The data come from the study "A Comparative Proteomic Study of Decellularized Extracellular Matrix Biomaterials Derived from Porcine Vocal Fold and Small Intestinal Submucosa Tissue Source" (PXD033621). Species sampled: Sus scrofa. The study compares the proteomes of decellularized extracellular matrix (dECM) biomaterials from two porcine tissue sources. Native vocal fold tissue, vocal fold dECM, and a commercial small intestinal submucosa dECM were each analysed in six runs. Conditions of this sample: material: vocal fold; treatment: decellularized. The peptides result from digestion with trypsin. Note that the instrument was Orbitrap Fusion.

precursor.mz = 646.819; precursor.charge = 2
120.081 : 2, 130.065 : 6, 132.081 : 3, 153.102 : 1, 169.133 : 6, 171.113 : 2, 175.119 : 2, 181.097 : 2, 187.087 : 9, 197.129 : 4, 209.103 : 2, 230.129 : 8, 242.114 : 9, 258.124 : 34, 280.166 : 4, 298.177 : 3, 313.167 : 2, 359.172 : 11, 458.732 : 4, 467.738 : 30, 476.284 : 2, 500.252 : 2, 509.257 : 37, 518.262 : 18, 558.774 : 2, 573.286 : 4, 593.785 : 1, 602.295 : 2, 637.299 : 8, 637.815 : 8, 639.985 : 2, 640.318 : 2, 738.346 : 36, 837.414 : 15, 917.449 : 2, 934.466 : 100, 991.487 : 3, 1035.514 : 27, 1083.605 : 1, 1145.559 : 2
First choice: AWTPVTC(cm)TVTR [99%]
PTMs: carboxymethylation on C7
Calculated monoisotopic mass: 1291.6231 Da
Bond coverage: 7 of 10
Neutral mass: 1291.623 Da
Residues whose order the peaks leave open: A1-W2, T8-T10
Ion assignments: int PV-CO at 169.133, y1+ at 175.119, int PV at 197.129, a2+ at 230.129, b2+ at 258.124, int TPV-H2O at 280.166, int TPV at 298.177, b3+ at 359.172, y8-H2O++ at 458.732, y8++ at 467.738, y4+ at 476.284, y9-H2O++ at 509.257, y9++ at 518.262, y10-H2O++ at 602.295, y5+ at 637.299, parent-H2O++ at 637.815, y6+ at 738.346, y7+ at 837.414, y8-NH3+ at 917.449, y8+ at 934.466, y9+ at 1035.514